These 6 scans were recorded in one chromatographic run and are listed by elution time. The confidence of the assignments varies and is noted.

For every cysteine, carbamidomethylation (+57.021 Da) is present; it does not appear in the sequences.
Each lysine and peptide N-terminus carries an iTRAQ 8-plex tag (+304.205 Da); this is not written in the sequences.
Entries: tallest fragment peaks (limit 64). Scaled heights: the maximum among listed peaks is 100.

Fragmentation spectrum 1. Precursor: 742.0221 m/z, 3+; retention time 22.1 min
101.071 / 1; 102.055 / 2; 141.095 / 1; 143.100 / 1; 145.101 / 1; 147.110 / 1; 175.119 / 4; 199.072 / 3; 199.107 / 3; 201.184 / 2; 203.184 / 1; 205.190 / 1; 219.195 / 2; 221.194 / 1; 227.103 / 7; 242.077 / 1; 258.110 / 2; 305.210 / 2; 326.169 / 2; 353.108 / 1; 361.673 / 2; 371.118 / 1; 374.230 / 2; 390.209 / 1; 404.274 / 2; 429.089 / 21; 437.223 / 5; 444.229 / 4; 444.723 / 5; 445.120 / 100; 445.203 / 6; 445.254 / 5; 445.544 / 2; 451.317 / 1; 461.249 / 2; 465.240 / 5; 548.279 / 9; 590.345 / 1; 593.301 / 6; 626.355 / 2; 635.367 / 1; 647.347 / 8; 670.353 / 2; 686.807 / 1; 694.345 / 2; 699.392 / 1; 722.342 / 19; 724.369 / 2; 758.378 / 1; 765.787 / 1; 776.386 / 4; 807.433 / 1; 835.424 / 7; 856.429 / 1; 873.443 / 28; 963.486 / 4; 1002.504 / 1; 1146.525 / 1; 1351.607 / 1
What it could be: {"CQEIQN[Deamidated]GSEPEVSASQR": "strong, 95%"}
Mass error: +2.9 ppm | Intensity explained: 38% | Bond coverage: 13 of 16
Ion assignments:
101.071 / 1 imm Q; 102.055 / 2 imm E; 141.095 / 1 none; 143.100 / 1 none; 145.101 / 1 none; 147.110 / 1 none; 175.119 / 4 y1; 199.072 / 3 none; 199.107 / 3 none; 201.184 / 2 none; 203.184 / 1 none; 205.190 / 1 none; 219.195 / 2 none; 221.194 / 1 none; 227.103 / 7 none; 242.077 / 1 none; 258.110 / 2 none; 305.210 / 2 tag ion; 326.169 / 2 int PEV; 353.108 / 1 none; 361.673 / 2 none; 371.118 / 1 none; 374.230 / 2 none; 390.209 / 1 y3; 404.274 / 2 none; 429.089 / 21 none; 437.223 / 5 y8^2; 444.229 / 4 none; 444.723 / 5 none; 445.120 / 100 none; 445.203 / 6 none; 445.254 / 5 none; 445.544 / 2 none; 451.317 / 1 none; 461.249 / 2 y4; 465.240 / 5 b1; 548.279 / 9 y5; 590.345 / 1 none; 593.301 / 6 b2; 626.355 / 2 none; 635.367 / 1 none; 647.347 / 8 y6; 670.353 / 2 none; 686.807 / 1 y13-NH3^2; 694.345 / 2 a3; 699.392 / 1 none; 722.342 / 19 b3; 724.369 / 2 none; 758.378 / 1 y7-H2O; 765.787 / 1 none; 776.386 / 4 y7; 807.433 / 1 a4; 835.424 / 7 b4; 856.429 / 1 none; 873.443 / 28 y8; 963.486 / 4 b5; 1002.504 / 1 none; 1146.525 / 1 y11; 1351.607 / 1 b9

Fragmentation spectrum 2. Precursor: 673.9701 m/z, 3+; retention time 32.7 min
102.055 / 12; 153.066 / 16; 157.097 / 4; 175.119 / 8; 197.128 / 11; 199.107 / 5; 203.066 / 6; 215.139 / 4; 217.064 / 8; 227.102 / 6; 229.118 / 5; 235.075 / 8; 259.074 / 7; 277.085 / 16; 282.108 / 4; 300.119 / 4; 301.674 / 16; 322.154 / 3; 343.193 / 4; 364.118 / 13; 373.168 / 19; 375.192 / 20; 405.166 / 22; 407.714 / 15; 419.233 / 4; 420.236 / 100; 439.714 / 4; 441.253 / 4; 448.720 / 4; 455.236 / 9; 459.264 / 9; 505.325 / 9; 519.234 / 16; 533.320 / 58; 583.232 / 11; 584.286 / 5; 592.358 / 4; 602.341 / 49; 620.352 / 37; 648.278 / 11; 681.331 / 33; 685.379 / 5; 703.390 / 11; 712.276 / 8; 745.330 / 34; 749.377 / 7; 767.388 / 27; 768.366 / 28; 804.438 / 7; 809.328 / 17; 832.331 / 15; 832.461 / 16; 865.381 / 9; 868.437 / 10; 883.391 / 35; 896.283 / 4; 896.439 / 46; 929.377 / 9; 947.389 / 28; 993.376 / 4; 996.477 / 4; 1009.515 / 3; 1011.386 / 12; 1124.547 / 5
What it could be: {"DISM[Oxidation]EIDSPENM[Dioxidation]MR": "weak, 55%", "DISM[Oxidation]EIDSPENMM[Dioxidation]R": "very weak, 35%"}
Ion assignments, taking the likeliest candidate:
102.055 / 12 imm E; 153.066 / 16 none; 157.097 / 4 none; 175.119 / 8 y1; 197.128 / 11 none; 199.107 / 5 int PE-CO; 203.066 / 6 int DS; 215.139 / 4 none; 217.064 / 8 int SM[Oxidation]-H2O; 227.102 / 6 int PE; 229.118 / 5 int ID; 235.075 / 8 int SM[Oxidation]; 259.074 / 7 int M[Oxidation]E-H2O; 277.085 / 16 int M[Oxidation]E; 282.108 / 4 int DSP-H2O; 300.119 / 4 int DSP; 301.674 / 16 none; 322.154 / 3 none; 343.193 / 4 none; 364.118 / 13 int SM[Oxidation]E; 373.168 / 19 none; 375.192 / 20 none; 405.166 / 22 y6^2; 407.714 / 15 none; 419.233 / 4 none; 420.236 / 100 b1; 439.714 / 4 none; 441.253 / 4 none; 448.720 / 4 none; 455.236 / 9 none; 459.264 / 9 none; 505.325 / 9 a2; 519.234 / 16 none; 533.320 / 58 b2; 583.232 / 11 y4; 584.286 / 5 none; 592.358 / 4 a3; 602.341 / 49 b3-H2O; 620.352 / 37 b3; 648.278 / 11 none; 681.331 / 33 none; 685.379 / 5 none; 703.390 / 11 b4-CH4SO; 712.276 / 8 y5; 745.330 / 34 none; 749.377 / 7 b4-H2O; 767.388 / 27 b4; 768.366 / 28 none; 804.438 / 7 none; 809.328 / 17 y6; 832.331 / 15 none; 832.461 / 16 none; 865.381 / 9 none; 868.437 / 10 a5; 883.391 / 35 none; 896.283 / 4 none; 896.439 / 46 b5; 929.377 / 9 none; 947.389 / 28 none; 993.376 / 4 y8-H2O; 996.477 / 4 none; 1009.515 / 3 b6; 1011.386 / 12 y8; 1124.547 / 5 b7

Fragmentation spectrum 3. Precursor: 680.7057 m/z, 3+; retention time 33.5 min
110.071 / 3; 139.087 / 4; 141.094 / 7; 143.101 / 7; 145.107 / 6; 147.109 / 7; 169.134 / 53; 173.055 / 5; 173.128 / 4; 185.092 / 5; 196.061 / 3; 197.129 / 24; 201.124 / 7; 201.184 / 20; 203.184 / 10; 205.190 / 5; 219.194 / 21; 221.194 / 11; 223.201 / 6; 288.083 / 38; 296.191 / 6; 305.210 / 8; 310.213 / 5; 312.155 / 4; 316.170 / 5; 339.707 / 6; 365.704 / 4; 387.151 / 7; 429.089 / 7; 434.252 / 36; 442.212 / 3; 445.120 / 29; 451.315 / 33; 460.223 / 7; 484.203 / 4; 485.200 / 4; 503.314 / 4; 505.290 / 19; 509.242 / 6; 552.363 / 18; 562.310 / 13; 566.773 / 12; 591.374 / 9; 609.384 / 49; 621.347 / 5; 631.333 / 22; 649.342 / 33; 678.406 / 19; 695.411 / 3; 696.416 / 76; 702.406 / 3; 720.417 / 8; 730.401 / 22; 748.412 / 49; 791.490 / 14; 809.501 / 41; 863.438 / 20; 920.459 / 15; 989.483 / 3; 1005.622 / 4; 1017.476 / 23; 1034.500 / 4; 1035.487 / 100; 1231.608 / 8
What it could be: {"EAGSVN[Deamidated]GDPVLSGTK": "very strong, 99%"}
Mass error: -2.1 ppm | Intensity explained: 79% | Bond coverage: 13 of 14
Ion assignments:
110.071 / 3 none; 139.087 / 4 none; 141.094 / 7 none; 143.101 / 7 none; 145.107 / 6 none; 147.109 / 7 none; 169.134 / 53 int PV-CO; 173.055 / 5 int N[Deamidated]G; 173.128 / 4 int LS-CO; 185.092 / 5 none; 196.061 / 3 none; 197.129 / 24 int PV; 201.124 / 7 int LS; 201.184 / 20 none; 203.184 / 10 none; 205.190 / 5 none; 219.194 / 21 none; 221.194 / 11 none; 223.201 / 6 none; 288.083 / 38 int N[Deamidated]GD; 296.191 / 6 y3-H2O^2; 305.210 / 8 tag ion; 310.213 / 5 int PVL; 312.155 / 4 int DPV; 316.170 / 5 none; 339.707 / 6 y4-H2O^2; 365.704 / 4 none; 387.151 / 7 int VN[Deamidated]GD; 429.089 / 7 none; 434.252 / 36 b1; 442.212 / 3 none; 445.120 / 29 none; 451.315 / 33 y1; 460.223 / 7 none; 484.203 / 4 none; 485.200 / 4 none; 503.314 / 4 y7^2; 505.290 / 19 b2; 509.242 / 6 none; 552.363 / 18 y2; 562.310 / 13 b3; 566.773 / 12 none; 591.374 / 9 y3-H2O; 609.384 / 49 y3; 621.347 / 5 a4; 631.333 / 22 b4-H2O; 649.342 / 33 b4; 678.406 / 19 y4-H2O; 695.411 / 3 none; 696.416 / 76 y4; 702.406 / 3 none; 720.417 / 8 a5; 730.401 / 22 b5-H2O; 748.412 / 49 b5; 791.490 / 14 y5-H2O; 809.501 / 41 y5; 863.438 / 20 b6; 920.459 / 15 b7; 989.483 / 3 none; 1005.622 / 4 y7; 1017.476 / 23 b8-H2O; 1034.500 / 4 none; 1035.487 / 100 b8; 1231.608 / 8 b10

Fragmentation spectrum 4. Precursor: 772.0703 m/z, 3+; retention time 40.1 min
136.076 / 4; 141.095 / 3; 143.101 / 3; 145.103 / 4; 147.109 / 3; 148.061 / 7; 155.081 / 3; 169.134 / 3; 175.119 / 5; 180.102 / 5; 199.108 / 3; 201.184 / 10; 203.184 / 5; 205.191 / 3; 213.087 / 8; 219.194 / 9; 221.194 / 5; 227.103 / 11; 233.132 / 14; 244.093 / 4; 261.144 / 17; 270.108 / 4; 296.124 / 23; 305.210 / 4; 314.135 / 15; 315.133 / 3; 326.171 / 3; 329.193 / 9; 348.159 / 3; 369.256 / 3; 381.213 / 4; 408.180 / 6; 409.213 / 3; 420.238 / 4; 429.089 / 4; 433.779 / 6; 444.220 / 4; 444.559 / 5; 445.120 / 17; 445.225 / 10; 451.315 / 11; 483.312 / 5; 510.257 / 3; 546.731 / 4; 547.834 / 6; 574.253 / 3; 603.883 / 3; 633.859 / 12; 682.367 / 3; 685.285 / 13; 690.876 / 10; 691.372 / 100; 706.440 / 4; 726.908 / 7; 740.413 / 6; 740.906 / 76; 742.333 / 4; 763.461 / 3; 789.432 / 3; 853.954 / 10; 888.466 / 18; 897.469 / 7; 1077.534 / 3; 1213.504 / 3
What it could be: {"KEVEGDDVPESIM[Oxidation]LE": "very strong, 99%"}
Mass error: +0.8 ppm | Intensity explained: 60% | Bond coverage: 13 of 14
Ion assignments:
136.076 / 4 none; 141.095 / 3 none; 143.101 / 3 none; 145.103 / 4 none; 147.109 / 3 none; 148.061 / 7 y1; 155.081 / 3 none; 169.134 / 3 none; 175.119 / 5 none; 180.102 / 5 none; 199.108 / 3 int PE-CO; 201.184 / 10 none; 203.184 / 5 none; 205.191 / 3 none; 213.087 / 8 none; 219.194 / 9 none; 221.194 / 5 none; 227.103 / 11 int PE; 233.132 / 14 none; 244.093 / 4 none; 261.144 / 17 y2; 270.108 / 4 none; 296.124 / 23 int PES-H2O; 305.210 / 4 tag ion; 314.135 / 15 int PES; 315.133 / 3 int PES 13C; 326.171 / 3 int VPE; 329.193 / 9 none; 348.159 / 3 int SIM[Oxidation]; 369.256 / 3 b1^2; 381.213 / 4 none; 408.180 / 6 y3; 409.213 / 3 none; 420.238 / 4 none; 429.089 / 4 none; 433.779 / 6 b2^2; 444.220 / 4 none; 444.559 / 5 none; 445.120 / 17 none; 445.225 / 10 none; 451.315 / 11 none; 483.312 / 5 b3^2; 510.257 / 3 none; 546.731 / 4 none; 547.834 / 6 b4^2; 574.253 / 3 int PESIM[Oxidation]; 603.883 / 3 none; 633.859 / 12 b6^2; 682.367 / 3 b7-H2O^2; 685.285 / 13 none; 690.876 / 10 none; 691.372 / 100 b7^2; 706.440 / 4 none; 726.908 / 7 none; 740.413 / 6 none; 740.906 / 76 b8^2; 742.333 / 4 none; 763.461 / 3 none; 789.432 / 3 b9^2; 853.954 / 10 b10^2; 888.466 / 18 b11-H2O^2; 897.469 / 7 b11^2; 1077.534 / 3 none; 1213.504 / 3 none

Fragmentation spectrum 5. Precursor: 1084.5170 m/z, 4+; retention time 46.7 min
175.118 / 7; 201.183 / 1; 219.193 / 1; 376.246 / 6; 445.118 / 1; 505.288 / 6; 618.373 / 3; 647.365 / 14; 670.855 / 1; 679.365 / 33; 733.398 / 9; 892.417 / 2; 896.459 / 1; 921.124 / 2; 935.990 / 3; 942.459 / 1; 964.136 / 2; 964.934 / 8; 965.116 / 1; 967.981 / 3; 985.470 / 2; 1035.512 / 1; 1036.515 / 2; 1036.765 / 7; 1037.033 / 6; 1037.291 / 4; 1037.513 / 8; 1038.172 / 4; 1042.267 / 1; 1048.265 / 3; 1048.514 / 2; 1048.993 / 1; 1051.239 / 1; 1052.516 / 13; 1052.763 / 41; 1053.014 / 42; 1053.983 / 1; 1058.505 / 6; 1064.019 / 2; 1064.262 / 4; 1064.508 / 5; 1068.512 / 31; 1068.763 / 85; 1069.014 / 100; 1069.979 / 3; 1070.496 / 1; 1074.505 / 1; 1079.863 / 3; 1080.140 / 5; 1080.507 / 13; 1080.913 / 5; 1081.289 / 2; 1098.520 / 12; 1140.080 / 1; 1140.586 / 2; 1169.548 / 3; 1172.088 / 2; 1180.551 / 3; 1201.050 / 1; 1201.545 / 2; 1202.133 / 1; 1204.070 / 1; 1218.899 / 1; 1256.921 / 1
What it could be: {"AEIDYSDAPDEFRDPLMDTLM[Dioxidation]TDPVRLPSGTIM[Oxidation]DR": "very weak, 20%", "AEIDYSDAPDEFRDPLM[Dioxidation]DTLMTDPVRLPSGTIM[Oxidation]DR": "very weak, 15%"}
Ion assignments, taking the likeliest candidate:
175.118 / 7 y1; 201.183 / 1 none; 219.193 / 1 none; 376.246 / 6 b1; 445.118 / 1 none; 505.288 / 6 b2; 618.373 / 3 b3; 647.365 / 14 y12-CH4SO^2; 670.855 / 1 y12-NH3^2; 679.365 / 33 y12^2; 733.398 / 9 b4; 892.417 / 2 y8; 896.459 / 1 b5; 921.124 / 2 none; 935.990 / 3 none; 942.459 / 1 y24^3; 964.136 / 2 none; 964.934 / 8 b14^2; 965.116 / 1 none; 967.981 / 3 none; 985.470 / 2 y25^3; 1035.512 / 1 none; 1036.515 / 2 none; 1036.765 / 7 none; 1037.033 / 6 none; 1037.291 / 4 none; 1037.513 / 8 none; 1038.172 / 4 none; 1042.267 / 1 none; 1048.265 / 3 none; 1048.514 / 2 none; 1048.993 / 1 none; 1051.239 / 1 none; 1052.516 / 13 none; 1052.763 / 41 none; 1053.014 / 42 none; 1053.983 / 1 none; 1058.505 / 6 none; 1064.019 / 2 none; 1064.262 / 4 none; 1064.508 / 5 none; 1068.512 / 31 p-CH4SO^4; 1068.763 / 85 p-CH4SO^4 13C; 1069.014 / 100 p-CH4SO^4 13C2; 1069.979 / 3 none; 1070.496 / 1 none; 1074.505 / 1 none; 1079.863 / 3 y28^3; 1080.140 / 5 none; 1080.507 / 13 b7-H2O; 1080.913 / 5 none; 1081.289 / 2 none; 1098.520 / 12 b7; 1140.080 / 1 none; 1140.586 / 2 none; 1169.548 / 3 b8; 1172.088 / 2 y21-CH4SO^2; 1180.551 / 3 none; 1201.050 / 1 none; 1201.545 / 2 y31^3; 1202.133 / 1 none; 1204.070 / 1 y21^2; 1218.899 / 1 none; 1256.921 / 1 none

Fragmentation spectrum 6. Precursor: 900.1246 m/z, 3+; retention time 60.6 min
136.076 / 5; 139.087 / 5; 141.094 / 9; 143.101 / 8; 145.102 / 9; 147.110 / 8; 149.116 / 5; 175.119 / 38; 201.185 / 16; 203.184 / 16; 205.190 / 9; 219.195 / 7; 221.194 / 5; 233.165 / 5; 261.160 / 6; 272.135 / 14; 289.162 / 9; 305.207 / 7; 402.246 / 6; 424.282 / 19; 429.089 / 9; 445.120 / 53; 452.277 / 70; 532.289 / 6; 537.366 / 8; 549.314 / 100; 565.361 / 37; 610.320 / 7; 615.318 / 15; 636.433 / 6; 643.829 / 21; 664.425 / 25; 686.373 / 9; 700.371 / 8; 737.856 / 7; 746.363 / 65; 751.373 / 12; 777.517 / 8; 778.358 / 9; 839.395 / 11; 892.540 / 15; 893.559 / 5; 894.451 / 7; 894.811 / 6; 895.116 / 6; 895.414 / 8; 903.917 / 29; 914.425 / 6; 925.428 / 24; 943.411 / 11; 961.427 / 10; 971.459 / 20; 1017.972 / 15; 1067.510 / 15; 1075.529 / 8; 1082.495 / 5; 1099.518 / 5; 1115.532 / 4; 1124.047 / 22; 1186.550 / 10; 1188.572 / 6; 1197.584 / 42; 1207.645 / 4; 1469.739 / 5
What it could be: no peptide assigned

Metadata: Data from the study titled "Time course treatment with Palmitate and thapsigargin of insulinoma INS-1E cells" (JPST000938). Source organism: Rattus rattus. Sample conditions: material: INS-1E insulinoma cells; strain: INS-1E. Digested with trypsin. Fragment spectra were generated by HCD and measured on LTQ Orbitrap Velos.